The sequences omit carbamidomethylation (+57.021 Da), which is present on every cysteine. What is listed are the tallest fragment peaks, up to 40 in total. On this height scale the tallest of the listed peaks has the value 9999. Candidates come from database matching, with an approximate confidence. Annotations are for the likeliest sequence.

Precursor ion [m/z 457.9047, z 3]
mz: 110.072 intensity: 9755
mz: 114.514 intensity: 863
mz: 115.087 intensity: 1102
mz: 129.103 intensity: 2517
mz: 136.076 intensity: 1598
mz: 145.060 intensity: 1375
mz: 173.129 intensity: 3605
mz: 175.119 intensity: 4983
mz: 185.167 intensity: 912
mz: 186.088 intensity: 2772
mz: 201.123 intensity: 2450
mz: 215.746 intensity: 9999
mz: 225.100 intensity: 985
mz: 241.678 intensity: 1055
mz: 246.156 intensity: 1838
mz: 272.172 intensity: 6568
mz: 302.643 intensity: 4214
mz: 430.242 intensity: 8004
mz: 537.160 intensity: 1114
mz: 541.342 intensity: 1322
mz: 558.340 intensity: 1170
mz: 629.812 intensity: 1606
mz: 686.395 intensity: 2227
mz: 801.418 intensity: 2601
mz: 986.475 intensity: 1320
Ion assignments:
175.119 y1+
246.156 y2+
430.242 y4+
558.340 y5+
686.395 y6+
801.418 y7+
629.812 y12++
201.123 b2+
173.129 a2+
Candidates:
* ISGQNADQKPSAR	99%
Modifications: none
Formula: C55H94N20O21
Mass error: +1.5 ppm
Bonds covered: 8 of 12
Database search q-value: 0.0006
Residues whose order the peaks leave open: G3-A6, P10-S11

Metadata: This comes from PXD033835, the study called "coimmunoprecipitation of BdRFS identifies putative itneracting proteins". The material is from Brachypodium distachyon. Sample details: material: leaf; health: healthy; extract: co-immunoprecipitation eluate, in-gel trypsin digest. The protease used was trypsin. Mass spectrometer Q Exactive HF, fragmentation HCD.